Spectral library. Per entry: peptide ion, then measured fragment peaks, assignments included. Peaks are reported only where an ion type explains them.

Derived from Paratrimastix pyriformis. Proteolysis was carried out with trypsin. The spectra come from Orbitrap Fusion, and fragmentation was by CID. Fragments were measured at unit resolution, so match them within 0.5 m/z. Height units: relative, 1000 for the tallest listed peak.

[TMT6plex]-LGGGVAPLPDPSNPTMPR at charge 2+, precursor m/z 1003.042
```
343.2 : 23 "b1"
514.3 : 65 "b4"
515.3 : 17 "b4 isotope"
585.3 : 69 "a5"
601.3 : 33 "y5"
613.3 : 144 "b5"
614.3 : 64 "b5 isotope"
684.4 : 217 "b6"
685.5 : 106 "b6 isotope"
882.4 : 22 "y8-NH3"
894.6 : 119 "b8"
899.5 : 1000 "y8"
1106.7 : 570 "b10"
1111.6 : 57 "y10"
1321.8 : 96 "y12"
1392.8 : 42 "y13"
1404.8 : 18 "b13"
```
Confidence: very high, 99%

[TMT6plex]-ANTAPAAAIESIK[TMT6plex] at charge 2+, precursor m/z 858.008
```
273.4 : 21 "a1"
301.2 : 59 "b1"
376.4 : 230 "y1"
415.2 : 93 "b2"
416.2 : 20 "b2 isotope"
488.3 : 108 "a3"
498.3 : 44 "b3-H2O"
516.3 : 301 "b3"
517.2 : 18 "b3 isotope"
559.4 : 145 "a4 or y3-NH3"
569.3 : 96 "b4-H2O"
576.4 : 246 "y3"
577.4 : 15 "y3 isotope"
587.3 : 624 "b4"
687.5 : 46 "y4-H2O"
705.4 : 163 "y4"
706.5 : 15 "y4 isotope"
755.5 : 100 "b6"
798.6 : 22 "a7"
818.5 : 120 "y5"
826.4 : 211 "b7"
827.5 : 26 "b7 isotope"
849.3 : 439 "precursor-H2O²⁺"
889.5 : 184 "y6"
897.5 : 174 "b8"
960.5 : 74 "y7"
1010.6 : 104 "b9"
1031.8 : 58 "y8"
1110.6 : 21 "y9-H2O"
1111.6 : 18 "y9-H2O isotope"
1128.7 : 1000 "y9"
1139.8 : 208 "b10"
1199.8 : 206 "y10"
1208.7 : 49 "b11-H2O"
1300.9 : 62 "y11"
1301.7 : 15 "y11 isotope"
1321.9 : 142 "b12-H2O"
1322.9 : 28 "b12-H2O isotope"
1339.9 : 58 "b12"
1415.0 : 102 "y12"
1415.9 : 16 "y12 isotope"
```
Confidence: very high, 99%

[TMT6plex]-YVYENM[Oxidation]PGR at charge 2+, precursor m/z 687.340
```
393.3 : 18 "b1"
492.3 : 11 "b2"
655.3 : 1000 "b3"
656.3 : 60 "b3 isotope"
678.4 : 77 "precursor-H2O²⁺"
784.3 : 27 "b4"
1045.5 : 16 "b6"
```
Confidence: very high, 99%

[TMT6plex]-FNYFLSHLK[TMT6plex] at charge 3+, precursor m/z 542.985
```
313.7 : 373 "y3²⁺"
357.3 : 207 "y4²⁺"
376.3 : 1000 "y1"
413.8 : 86 "y5²⁺"
458.0 : 93 "b5²⁺"
489.4 : 961 "y2"
490.3 : 176 "y2 isotope"
536.9 : 352 "precursor-H2O³⁺"
569.9 : 507 "b7²⁺"
626.5 : 640 "y3 or b8²⁺"
654.3 : 248 "b3"
655.4 : 42 "b3 isotope"
713.3 : 242 "y4"
714.4 : 64 "y4 isotope"
801.4 : 355 "b4"
802.2 : 64 "b4 isotope"
914.6 : 274 "b5"
1001.7 : 269 "b6"
1002.7 : 65 "b6 isotope"
```
Confidence: very high, 99%

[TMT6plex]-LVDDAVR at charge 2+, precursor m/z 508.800
```
158.1 : 123 "y1-NH3"
175.1 : 372 "y1"
343.3 : 244 "b1"
345.2 : 877 "y3"
414.4 : 76 "a2"
460.2 : 822 "y4"
461.0 : 69 "y4 isotope"
500.0 : 463 "precursor-H2O²⁺"
529.3 : 334 "a3"
557.3 : 936 "b3"
575.3 : 116 "y5"
672.3 : 1000 "b4"
673.3 : 74 "b4 isotope"
674.5 : 236 "y6"
743.5 : 407 "b5"
```
Confidence: very high, 98%

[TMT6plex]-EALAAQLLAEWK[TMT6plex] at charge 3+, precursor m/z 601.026
```
376.3 : 564 "y1"
377.1 : 64 "y1 isotope"
407.2 : 51 "b6²⁺"
463.9 : 497 "b7²⁺"
520.4 : 806 "b8²⁺"
555.9 : 1000 "b9²⁺"
562.3 : 474 "y2"
563.4 : 68 "y2 isotope"
614.3 : 33 "b4"
615.3 : 14 "b4 isotope"
620.4 : 594 "b10²⁺"
691.3 : 282 "y3"
692.4 : 47 "y3 isotope"
713.5 : 370 "b11²⁺"
762.3 : 172 "y4"
763.3 : 39 "y4 isotope"
813.3 : 63 "b6"
875.5 : 48 "y5"
926.5 : 77 "b7"
927.5 : 19 "b7 isotope"
1039.7 : 29 "b8"
1239.8 : 70 "b10"
1240.8 : 24 "b10 isotope"
```
Confidence: very high, 99%